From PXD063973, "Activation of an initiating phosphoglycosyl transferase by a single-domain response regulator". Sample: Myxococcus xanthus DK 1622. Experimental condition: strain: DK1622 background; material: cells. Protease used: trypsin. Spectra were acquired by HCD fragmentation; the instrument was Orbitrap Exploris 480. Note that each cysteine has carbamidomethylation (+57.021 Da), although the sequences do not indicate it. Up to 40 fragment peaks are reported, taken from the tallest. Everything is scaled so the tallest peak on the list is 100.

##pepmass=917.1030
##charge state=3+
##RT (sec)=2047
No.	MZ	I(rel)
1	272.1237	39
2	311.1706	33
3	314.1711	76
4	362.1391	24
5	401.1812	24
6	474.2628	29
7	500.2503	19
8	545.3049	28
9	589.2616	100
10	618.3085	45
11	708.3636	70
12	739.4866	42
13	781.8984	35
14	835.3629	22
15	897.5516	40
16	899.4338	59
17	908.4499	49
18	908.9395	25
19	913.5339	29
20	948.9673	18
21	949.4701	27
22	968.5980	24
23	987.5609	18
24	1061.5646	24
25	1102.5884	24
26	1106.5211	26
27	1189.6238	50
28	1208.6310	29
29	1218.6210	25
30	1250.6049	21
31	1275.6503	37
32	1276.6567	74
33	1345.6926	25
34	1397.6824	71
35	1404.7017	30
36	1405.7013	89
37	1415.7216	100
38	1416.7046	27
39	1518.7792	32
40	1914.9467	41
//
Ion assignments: y3 = 362.1391, y7 = 835.3629, b4 = 311.1706, b13 = 1250.6049, b14 = 1397.6824, b18^2 = 908.4499, b19 = 1914.9467, b18-H2O^2 = 899.4338, b19-H2O^2 = 948.9673, b19-NH3^2 = 949.4701, int(PNVYD) = 589.2616
Best match: VPGGPNVRDDSGVFPGYTVPNVYDPM
Conf.: 60%
Neutral mass: 2748.287 Da